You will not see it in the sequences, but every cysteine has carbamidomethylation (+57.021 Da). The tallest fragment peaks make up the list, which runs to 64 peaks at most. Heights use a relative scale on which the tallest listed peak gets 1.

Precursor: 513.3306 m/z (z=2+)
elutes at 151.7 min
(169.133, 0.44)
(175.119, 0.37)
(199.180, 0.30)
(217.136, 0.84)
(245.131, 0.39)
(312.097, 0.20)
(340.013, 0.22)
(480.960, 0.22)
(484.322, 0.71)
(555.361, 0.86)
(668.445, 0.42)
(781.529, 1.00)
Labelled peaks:
175.119 → y1
484.322 → y4
555.361 → y5
668.445 → y6
781.529 → y7
245.131 → b2
217.136 → a2
Proposed peptide: LMLLAPVIR (prob. 99%)
Modified residues: none
Chemical formula: C48H88N12O10S
Monoisotopic mass: 1024.6467 Da
Error: -0.1 ppm
Share of listed intensity explained: 77%
Cleavages seen: 5 of 8
Source protein: UvrABC system protein A (uvrA, Q9HWG0)
Position in protein: 148-156

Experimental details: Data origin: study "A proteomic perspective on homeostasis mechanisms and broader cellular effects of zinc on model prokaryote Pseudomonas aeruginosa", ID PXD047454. Sample: Pseudomonas aeruginosa PAO1. Sample conditions: material: cells; medium: M9 minimal medium; time: 16 h (mid-log phase). Cleaved with trypsin. Which instrument? Q Exactive.